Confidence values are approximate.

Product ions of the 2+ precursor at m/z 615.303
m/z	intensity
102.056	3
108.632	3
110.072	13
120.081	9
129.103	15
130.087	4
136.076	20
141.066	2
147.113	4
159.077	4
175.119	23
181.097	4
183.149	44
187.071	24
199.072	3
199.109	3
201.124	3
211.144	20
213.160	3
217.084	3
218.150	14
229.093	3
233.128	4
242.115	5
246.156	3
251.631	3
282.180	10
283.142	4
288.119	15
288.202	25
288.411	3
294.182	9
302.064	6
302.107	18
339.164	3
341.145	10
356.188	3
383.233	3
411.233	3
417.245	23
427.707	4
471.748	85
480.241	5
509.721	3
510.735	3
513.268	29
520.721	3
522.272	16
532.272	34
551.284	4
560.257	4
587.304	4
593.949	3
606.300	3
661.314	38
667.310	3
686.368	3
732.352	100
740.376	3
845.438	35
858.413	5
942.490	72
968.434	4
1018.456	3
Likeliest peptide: ADTPIAEN[+0.9840]EIR
Conf.: 0.99
Formula: C51H84N14O21
Monoisotopic mass: 1228.5935 Da
Share of listed intensity explained: 74%
Backbone bonds with an ion: 9 of 10
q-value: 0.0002
Order not shown by the fragments: A1-D2
Labelled peaks: 102.06 = E immonium, 159.08 = a2, 175.12 = y1, 181.10 = internal TP-H2O, 183.15 = internal PI-CO, 187.07 = b2, 199.07 = internal DT-H2O, 199.11 = internal TP, 211.14 = internal PI, 217.08 = internal DT, 282.18 = internal PIA, 288.12 = b3, 288.20 = y2, 417.25 = y3, 471.75 = y8^2, 480.24 = b5-H2O, 513.27 = y9-H2O^2, 522.27 = y9^2, 532.27 = y4, 551.28 = b6-H2O, 606.30 = precursor-H2O^2, 661.31 = y5, 732.35 = y6, 845.44 = y7, 942.49 = y8

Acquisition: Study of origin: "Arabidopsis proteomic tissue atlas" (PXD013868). The biological source of the sample is Arabidopsis thaliana. Experimental condition: strain: Columbia-0; genotype: wild type. Digestion enzyme: trypsin. Acquisition: HCD on Q Exactive HF.